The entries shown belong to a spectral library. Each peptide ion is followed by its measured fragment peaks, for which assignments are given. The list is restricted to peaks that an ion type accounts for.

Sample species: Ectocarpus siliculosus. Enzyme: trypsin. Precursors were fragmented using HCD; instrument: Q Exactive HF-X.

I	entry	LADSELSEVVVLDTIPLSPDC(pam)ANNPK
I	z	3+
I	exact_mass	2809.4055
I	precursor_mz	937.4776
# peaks
199.071; 2 [int SE-H2O]
199.145; 2 [int VV]
201.123; 2 [int LS]
211.144; 10 [int IP]
213.160; 3 [int VL]
217.082; 2 [int SE]
229.119; 3 [int EV]
244.165; 4 [y2]
280.167; 1 [int PLS-H2O]
298.176; 12 [int PLS]
300.154; 3 [b3]
312.155; 13 [int SEL-H2O]
316.152; 1 [int SEV]
328.186; 5 [int EVV]
330.165; 5 [int SEL]
358.210; 2 [y3]
387.188; 1 [b4]
415.215; 2 [int SEVV]
427.256; 2 [int EVVV]
429.234; 3 [int LSEV]
445.194; 1 [int DSEL]
465.209; 6 [y8^2+]
472.252; 2 [y4]
488.233; 1 [a5]
498.218; 2 [b5-H2O]
499.723; 1 [y9-H2O^2+]
508.725; 6 [y9^2+]
516.229; 5 [b5]
543.291; 2 [y5]
604.790; 2 [y11-H2O^2+]
611.306; 2 [b6-H2O]
613.794; 22 [y11^2+]
629.312; 6 [b6]
670.343; 1 [y12^2+]
686.254; 2 [int PDC(pam)ANN]
716.349; 2 [b7]
717.333; 9 [y6]
827.369; 4 [b8-H2O]
832.360; 3 [y7]
845.387; 6 [b8]
912.380; 3 [y8-NH3]
926.444; 5 [b9-H2O]
929.414; 32 [y8]
944.457; 16 [b9]
999.414; 2 [y9-NH3]
1016.444; 23 [y9]
1025.513; 5 [b10-H2O]
1043.523; 22 [b10]
1124.581; 5 [b11-H2O]
1129.530; 5 [y10]
1142.593; 17 [b11]
1208.581; 3 [y11-H2O]
1209.561; 6 [y11-NH3]
1226.583; 100 [y11]
1237.653; 1 [b12-H2O]
1255.670; 4 [b12]
1339.679; 2 [y12]
1370.699; 1 [b13]
1440.710; 1 [y13]
1453.735; 3 [b14-H2O]
1471.747; 2 [b14]
//
ID confidence: 90%